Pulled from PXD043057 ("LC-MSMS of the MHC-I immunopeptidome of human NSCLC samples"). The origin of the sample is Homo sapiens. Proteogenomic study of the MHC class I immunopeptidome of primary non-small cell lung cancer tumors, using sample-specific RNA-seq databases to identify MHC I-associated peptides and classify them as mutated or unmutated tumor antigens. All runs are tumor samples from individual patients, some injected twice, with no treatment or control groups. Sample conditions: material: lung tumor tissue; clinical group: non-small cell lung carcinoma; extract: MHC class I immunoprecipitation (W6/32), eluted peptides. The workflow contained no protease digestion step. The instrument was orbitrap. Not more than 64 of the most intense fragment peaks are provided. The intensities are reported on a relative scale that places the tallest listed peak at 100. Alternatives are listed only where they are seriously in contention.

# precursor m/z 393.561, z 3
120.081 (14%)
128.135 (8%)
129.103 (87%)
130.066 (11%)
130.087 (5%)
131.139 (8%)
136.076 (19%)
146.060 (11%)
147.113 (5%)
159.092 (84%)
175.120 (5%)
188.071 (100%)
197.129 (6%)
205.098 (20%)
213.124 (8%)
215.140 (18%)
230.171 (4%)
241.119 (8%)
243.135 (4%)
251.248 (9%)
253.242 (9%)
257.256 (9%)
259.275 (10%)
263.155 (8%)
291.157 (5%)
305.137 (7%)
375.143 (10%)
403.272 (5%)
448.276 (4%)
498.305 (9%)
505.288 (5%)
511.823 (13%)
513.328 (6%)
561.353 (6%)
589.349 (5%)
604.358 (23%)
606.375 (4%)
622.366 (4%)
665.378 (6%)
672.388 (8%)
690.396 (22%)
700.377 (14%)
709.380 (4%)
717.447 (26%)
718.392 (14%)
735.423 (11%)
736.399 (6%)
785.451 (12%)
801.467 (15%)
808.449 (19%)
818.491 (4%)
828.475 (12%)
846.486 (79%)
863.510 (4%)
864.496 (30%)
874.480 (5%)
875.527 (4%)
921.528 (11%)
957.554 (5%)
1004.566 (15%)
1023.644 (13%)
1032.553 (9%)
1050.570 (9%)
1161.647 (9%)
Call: KEIVRGYKW 0.99
Modifications: none; Share of listed intensity explained: 31%; Bonds covered: 6 of 8; From protein: 14 kDa phosphohistidine phosphatase (PHPT1, Q9NRX4); Organism: Homo sapiens; Precursor neutral mass: 1177.661 Da; Residues whose order the peaks leave open: R5-Y7
Interpreted peaks: 159.092 is imm(W), 846.486 is b7, 205.098 is y1, 808.449 is y6, 136.076 is imm(Y), 828.475 is b7-H2O, 921.528 is y7, 498.305 is EIVR internal, 1050.570 is y8, 241.119 is b2-NH3, 505.288 is RGYK internal, 957.554 is b8-NH3, 709.380 is y5, 818.491 is a7